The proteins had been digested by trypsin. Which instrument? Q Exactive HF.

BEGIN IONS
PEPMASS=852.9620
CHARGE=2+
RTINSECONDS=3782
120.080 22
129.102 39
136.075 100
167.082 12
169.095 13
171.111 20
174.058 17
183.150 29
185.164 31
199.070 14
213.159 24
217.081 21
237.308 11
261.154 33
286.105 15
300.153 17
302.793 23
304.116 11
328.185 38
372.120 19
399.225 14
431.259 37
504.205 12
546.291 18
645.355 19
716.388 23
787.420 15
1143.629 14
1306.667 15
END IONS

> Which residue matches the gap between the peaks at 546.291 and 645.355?
Taking the difference yields 99.064, in agreement with valine (V), residue mass 99.068.

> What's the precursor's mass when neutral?
Using (m/z − 1.00728) × 2, the mass is 1703.909 Da.

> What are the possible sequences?
VIDAYTAALAAVDGIGGK 99%

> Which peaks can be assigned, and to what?
y1-H2O 129.102, Y immonium 136.075, int(AV) 171.111, a2 185.164, b2 213.159, y3 261.154, int(IDA) 300.153, b3 328.185, b4 399.225, y5 431.259, y6 546.291, y7 645.355, y8 716.388, y9 787.420, y13 1143.629

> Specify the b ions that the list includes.
b2, b3 and b4.

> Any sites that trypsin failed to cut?
No, none.